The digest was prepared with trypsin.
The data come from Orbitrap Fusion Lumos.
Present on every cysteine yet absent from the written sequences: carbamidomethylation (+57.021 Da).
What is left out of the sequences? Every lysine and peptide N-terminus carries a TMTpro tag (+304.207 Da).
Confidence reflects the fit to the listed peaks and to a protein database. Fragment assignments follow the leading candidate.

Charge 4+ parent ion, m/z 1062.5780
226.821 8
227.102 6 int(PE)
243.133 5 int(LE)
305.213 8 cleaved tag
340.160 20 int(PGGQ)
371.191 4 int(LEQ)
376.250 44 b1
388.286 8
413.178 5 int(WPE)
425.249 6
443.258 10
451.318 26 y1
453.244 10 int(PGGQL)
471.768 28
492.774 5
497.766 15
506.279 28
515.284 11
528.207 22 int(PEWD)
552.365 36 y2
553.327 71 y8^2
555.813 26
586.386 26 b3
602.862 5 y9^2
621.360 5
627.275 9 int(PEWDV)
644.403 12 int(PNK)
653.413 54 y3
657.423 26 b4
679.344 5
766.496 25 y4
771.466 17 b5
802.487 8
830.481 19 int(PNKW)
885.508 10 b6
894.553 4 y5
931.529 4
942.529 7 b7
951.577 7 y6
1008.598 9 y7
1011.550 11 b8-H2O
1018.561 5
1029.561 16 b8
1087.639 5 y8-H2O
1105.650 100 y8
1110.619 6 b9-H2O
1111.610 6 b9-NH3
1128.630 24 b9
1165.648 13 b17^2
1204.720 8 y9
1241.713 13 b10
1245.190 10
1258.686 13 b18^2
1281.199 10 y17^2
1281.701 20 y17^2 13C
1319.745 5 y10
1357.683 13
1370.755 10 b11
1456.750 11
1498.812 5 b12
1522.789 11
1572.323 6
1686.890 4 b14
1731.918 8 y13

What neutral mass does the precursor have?
4246.283 Da, i.e. (m/z − 1.00728) × 4.

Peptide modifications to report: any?
None.

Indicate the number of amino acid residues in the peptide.
Residues: 31.

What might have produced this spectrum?
- APLANNGSVLEQSTPNKWPEWDVPGGQLTTK (near certain, 99%)

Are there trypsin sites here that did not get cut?
Yes, 1; the enzyme did not cut after K17.